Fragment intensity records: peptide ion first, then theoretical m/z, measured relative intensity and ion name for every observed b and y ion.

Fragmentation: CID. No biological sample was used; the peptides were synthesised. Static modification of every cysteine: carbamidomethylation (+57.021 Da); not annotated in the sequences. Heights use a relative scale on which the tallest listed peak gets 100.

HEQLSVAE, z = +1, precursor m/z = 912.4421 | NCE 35
#1 267.109,"5" "b2"
#2 395.167,"11" "b3"
#3 405.198,"1" "y4"
#4 508.251,"38" "b4"
#5 595.283,"21" "b5"
#6 646.341,"16" "y6"
#7 694.352,"100" "b6"
#8 765.389,"100" "b7"
#9 775.383,"4" "y7"

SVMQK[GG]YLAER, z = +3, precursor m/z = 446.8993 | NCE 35
#1 175.119,"2" "y1"
#2 187.108,"13" "b2"
#3 188.103,"2" "y3(2+)"
#4 244.645,"6" "y4(2+)"
#5 304.162,"9" "y2"
#6 318.148,"4" "b3"
#7 326.177,"4" "y5(2+)"
#8 344.676,"5" "b5(2+)"
#9 375.199,"61" "y3"
#10 426.208,"19" "b6(2+)"
#11 482.750,"18" "b7(2+)"
#12 488.283,"32" "y4"
#13 511.275,"8" "y7(2+)"
#14 518.268,"3" "b8(2+)"
#15 576.795,"100" "y8(2+)"
#16 582.790,"1" "b9(2+)"
#17 626.329,"2" "y9(2+)"
#18 651.346,"9" "y5"
#19 688.345,"3" "b5"
#20 851.408,"5" "b6"

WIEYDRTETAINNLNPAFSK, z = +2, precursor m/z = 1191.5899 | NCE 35
#1 381.213,"9" "y3"
#2 429.213,"2" "b3"
#3 452.250,"2" "y4"
#4 549.303,"61" "y5"
#5 592.277,"1" "b4"
#6 645.346,"3" "y12(2+)"
#7 663.346,"19" "y6"
#8 689.836,"1" "b11(2+)"
#9 707.304,"4" "b5"
#10 776.430,"7" "y7"
#11 803.878,"3" "b13(2+)"
#12 838.442,"34" "y15(2+)"
#13 860.420,"4" "b14(2+)"
#14 863.405,"8" "b6"
#15 890.473,"11" "y8"
#16 895.955,"3" "y16(2+)"
#17 917.442,"2" "b15(2+)"
#18 964.452,"6" "b7"
#19 965.968,"4" "b16(2+)"
#20 977.487,"22" "y17(2+)"
#21 1001.487,"4" "b17(2+)"
#22 1004.516,"31" "y9"
#23 1042.008,"16" "y18(2+)"
#24 1075.021,"3" "b18(2+)"
#25 1093.495,"28" "b8"
#26 1098.550,"4" "y19(2+)"
#27 1117.600,"17" "y10"
#28 1118.537,"11" "b19(2+)"
#29 1194.543,"2" "b9"
#30 1265.580,"23" "b10"
#31 1289.685,"19" "y12"
#32 1378.664,"59" "b11"
#33 1418.727,"4" "y13"
#34 1492.707,"19" "b12"
#35 1519.775,"6" "y14"
#36 1606.750,"13" "b13"
#37 1675.876,"10" "y15"
#38 1719.834,"36" "b14"
#39 1790.903,"5" "y16"
#40 1833.877,"100" "b15"

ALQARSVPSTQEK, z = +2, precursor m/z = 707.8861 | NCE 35
#1 276.155,"4" "y2"
#2 313.187,"1" "b3"
#3 384.224,"1" "b4"
#4 404.214,"3" "y3"
#5 412.243,"3" "b8(2+)"
#6 505.262,"8" "y4"
#7 506.283,"2" "b10(2+)"
#8 540.325,"8" "b5"
#9 551.796,"3" "y10(2+)"
#10 592.294,"5" "y5"
#11 615.826,"9" "y11(2+)"
#12 627.357,"15" "b6"
#13 634.833,"2" "b12(2+)"
#14 672.367,"11" "y12(2+)"
#15 689.346,"100" "y6"
#16 726.426,"92" "b7"
#17 788.415,"3" "y7"
#18 823.478,"5" "b8"
#19 875.447,"8" "y8"
#20 910.510,"12" "b9"
#21 1011.558,"15" "b10"
#22 1031.548,"2" "y9"
#23 1102.585,"4" "y10"
#24 1139.617,"24" "b11"
#25 1230.644,"2" "y11"
#26 1268.659,"21" "b12"

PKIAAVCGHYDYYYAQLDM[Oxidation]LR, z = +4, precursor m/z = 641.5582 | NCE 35
#1 226.155,"2" "b2"
#2 288.203,"4" "y2"
#3 332.178,"7" "y5(2+)"
#4 396.208,"8" "y6(2+)"
#5 431.726,"7" "y7(2+)"
#6 435.238,"6" "y3"
#7 459.220,"1" "b12(3+)"
#8 513.258,"4" "y8(2+)"
#9 513.575,"6" "b13(3+)"
#10 549.282,"1" "b10(2+)"
#11 550.265,"61" "y4"
#12 567.929,"23" "b14(3+)"
#13 580.382,"3" "b6"
#14 589.600,"2" "y13(3+)"
#15 591.608,"38" "b15(3+)"
#16 606.795,"4" "b11(2+)"
#17 608.607,"4" "y14(3+)"
#18 634.294,"2" "b16(3+)"
#19 663.349,"45" "y5"
#20 671.989,"1" "b17(3+)"
#21 676.321,"1" "y10(2+)"
#22 688.327,"10" "b12(2+)"
#23 710.331,"10" "b18(3+)"
#24 718.652,"3" "y17(3+)"
#25 733.835,"3" "y11(2+)"
#26 740.412,"2" "b7"
#27 759.343,"10" "b19(3+)"
#28 769.858,"82" "b13(2+)"
#29 780.026,"2" "y19(3+)"
#30 791.408,"28" "y6"
#31 797.434,"15" "b8"
#32 815.366,"2" "y12(2+)"
#33 822.724,"2" "y20(3+)"
#34 851.390,"100" "b14(2+)"
#35 862.445,"12" "y7"
#36 886.909,"39" "b15(2+)"
#37 912.406,"2" "y14(2+)"
#38 950.938,"65" "b16(2+)"
#39 1007.480,"2" "b17(2+)"
#40 1025.508,"2" "y8"
#41 1064.994,"1" "b18(2+)"
#42 1138.511,"1" "b19(2+)"